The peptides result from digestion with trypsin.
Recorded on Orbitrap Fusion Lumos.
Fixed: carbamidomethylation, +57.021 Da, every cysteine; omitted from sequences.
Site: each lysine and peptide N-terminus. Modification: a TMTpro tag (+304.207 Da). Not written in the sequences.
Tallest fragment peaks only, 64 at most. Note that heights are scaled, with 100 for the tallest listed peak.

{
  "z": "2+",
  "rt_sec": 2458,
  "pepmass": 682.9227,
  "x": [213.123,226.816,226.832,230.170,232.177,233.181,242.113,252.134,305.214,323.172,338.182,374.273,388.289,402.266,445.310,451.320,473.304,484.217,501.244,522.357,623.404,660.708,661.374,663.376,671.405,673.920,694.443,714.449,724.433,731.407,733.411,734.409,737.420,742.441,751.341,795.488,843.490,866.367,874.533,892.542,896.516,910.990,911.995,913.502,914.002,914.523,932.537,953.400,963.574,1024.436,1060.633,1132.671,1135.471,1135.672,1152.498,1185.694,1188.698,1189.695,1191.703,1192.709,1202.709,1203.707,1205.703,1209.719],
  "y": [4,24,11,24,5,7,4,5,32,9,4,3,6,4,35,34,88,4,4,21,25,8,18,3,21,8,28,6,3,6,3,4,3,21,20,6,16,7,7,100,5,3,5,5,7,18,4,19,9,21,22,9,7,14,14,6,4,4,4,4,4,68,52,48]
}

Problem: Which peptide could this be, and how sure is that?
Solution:
#1 PAPTATAK [0.90]
#2 APAAVEAK [0.05]

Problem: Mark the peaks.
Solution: 892.542 is y6, 473.304 is b2, 445.310 is a2, 451.320 is y1, 305.214 is tag ion, 694.443 is y4, 623.404 is y3, 522.357 is y2, 671.405 is b4, 742.441 is b5, 914.523 is b7, 843.490 is b6, 963.574 is y7, 673.920 is parent-H2O^2, 874.533 is y6-H2O, 795.488 is y5, 714.449 is a5, 896.516 is b7-H2O, 402.266 is b1, 724.433 is b5-H2O, 374.273 is a1

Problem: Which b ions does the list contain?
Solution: b1, b2, b4, b5, b6 and b7.